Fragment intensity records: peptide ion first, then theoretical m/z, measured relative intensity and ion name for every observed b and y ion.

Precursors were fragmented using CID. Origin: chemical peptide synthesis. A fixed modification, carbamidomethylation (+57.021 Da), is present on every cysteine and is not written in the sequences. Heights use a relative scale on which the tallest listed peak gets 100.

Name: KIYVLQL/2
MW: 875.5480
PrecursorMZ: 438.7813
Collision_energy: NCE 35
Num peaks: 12
132.102 17 y1
242.186 35 b2
260.160 28 y2
309.205 4 b5++
373.245 91 y3
405.250 17 b3
472.313 13 y4
504.318 42 b4
617.402 57 b5
635.376 15 y5
745.461 100 b6
748.460 2 y6

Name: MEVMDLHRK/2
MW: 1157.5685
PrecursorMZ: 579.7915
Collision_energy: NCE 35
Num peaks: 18
261.090 38 b2
303.214 8 y2
360.159 24 b3
400.216 11 y6++
440.273 32 y3
449.750 100 y7++
491.199 5 b4
506.739 24 b8++
514.271 22 y8++
553.357 51 y4
606.226 14 b5
668.384 35 y5
719.310 3 b6
799.424 43 y6
856.369 11 b7
898.493 35 y7
1012.470 22 b8
1027.535 3 y8

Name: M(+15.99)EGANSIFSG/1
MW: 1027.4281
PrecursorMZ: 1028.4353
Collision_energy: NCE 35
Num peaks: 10
334.107 6 b3
405.144 4 b4
423.224 4 y4
519.187 11 b5
606.219 13 b6
624.299 7 y6
695.336 17 y7
719.303 69 b7
866.371 54 b8
953.403 100 b9

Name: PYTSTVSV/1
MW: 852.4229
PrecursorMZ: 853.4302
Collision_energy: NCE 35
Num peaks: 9
261.123 5 b2
362.171 25 b3
405.234 2 y4
449.203 10 b4
492.266 3 y5
550.251 23 b5
593.314 7 y6
649.319 100 b6
736.351 38 b7

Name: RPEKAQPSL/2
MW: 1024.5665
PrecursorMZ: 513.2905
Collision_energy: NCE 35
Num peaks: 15
219.134 8 y2
254.161 8 b2
316.187 52 y3
355.701 2 b6++
383.204 9 b3
386.714 1 y7++
404.227 11 b7++
435.240 4 y8++
444.245 2 y4
447.743 22 b8++
582.336 9 b5
643.377 5 y6
710.394 100 b6
772.420 3 y7
869.473 4 y8

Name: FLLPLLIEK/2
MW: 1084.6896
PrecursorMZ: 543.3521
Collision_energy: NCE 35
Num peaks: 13
261.160 67 b2
276.155 1 y2
356.734 1 y6++
374.244 34 b3
389.239 2 y3
413.276 18 y7++
471.297 3 b4
697.465 1 b6
712.460 100 y6
810.549 2 b7
825.544 78 y7
938.628 1 y8
939.591 2 b8

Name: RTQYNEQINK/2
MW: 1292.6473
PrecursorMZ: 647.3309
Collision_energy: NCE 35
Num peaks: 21
258.156 3 b2
261.156 39 y2
332.164 2 b5++
374.240 18 y3
386.215 15 b3
396.685 18 b6++
460.715 5 b7++
502.298 18 y4
517.257 8 b8++
549.278 21 b4
574.278 2 b9++
631.341 4 y5
663.321 25 b5
745.384 5 y6
792.363 56 b6
908.447 3 y7
920.422 87 b7
1033.506 100 b8
1036.506 1 y8
1137.553 6 y9
1147.549 41 b9

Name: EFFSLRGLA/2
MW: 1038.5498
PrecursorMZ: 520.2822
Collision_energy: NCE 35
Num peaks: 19
203.139 2 y2
260.160 14 y3
277.118 21 b2
308.692 2 y6++
382.227 40 y7++
390.706 2 b6++
416.262 89 y4
419.216 5 b7++
424.187 11 b3
455.761 6 y8++
475.758 98 b8++
511.219 51 b4
529.346 49 y5
616.378 100 y6
624.303 4 b5
763.446 91 y7
780.404 14 b6
837.425 6 b7
950.509 5 b8

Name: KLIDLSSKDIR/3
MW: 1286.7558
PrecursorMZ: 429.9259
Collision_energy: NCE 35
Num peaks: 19
175.119 2 y1
242.186 2 b2
288.203 100 y2
309.682 2 y5++
353.198 2 y6++
355.270 2 b3
403.230 6 y3
409.740 48 y7++
467.254 4 y8++
470.297 20 b4
500.787 62 b9++
523.796 32 y9++
531.325 11 y4
580.338 38 y10++
583.381 2 b5
618.357 3 y5
670.413 1 b6
705.389 2 y6
757.445 1 b7

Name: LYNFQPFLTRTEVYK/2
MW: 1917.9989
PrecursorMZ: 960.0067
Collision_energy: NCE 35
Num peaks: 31
310.176 4 y2
391.198 5 b3
409.245 4 y3
538.266 5 b4
627.348 2 y10++
639.335 3 y5
640.843 2 b10++
666.325 6 b5
691.367 2 b11++
755.888 2 b12++
763.377 2 b6
764.912 9 y12++
795.436 9 y6
805.422 3 b13++
821.933 16 y13++
886.954 4 b14++
896.484 15 y7
903.465 7 y14++
910.446 5 b7
1009.568 6 y8
1023.530 1 b8
1124.578 3 b9
1156.636 4 y9
1253.689 100 y10
1280.679 3 b10
1381.726 13 b11
1510.769 12 b12
1528.816 3 y12
1609.837 22 b13
1642.859 3 y13
1772.901 8 b14

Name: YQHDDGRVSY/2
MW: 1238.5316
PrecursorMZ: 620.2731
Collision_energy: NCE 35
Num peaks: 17
292.129 8 b2
368.182 3 y3
429.188 8 b3
436.686 2 b7++
474.712 100 y8++
486.220 4 b8++
524.283 1 y4
529.736 13 b9++
538.741 7 y9++
544.215 10 b4
581.304 19 y5
659.242 7 b5
696.331 21 y6
811.358 20 y7
872.365 2 b7
948.417 33 y8
971.433 1 b8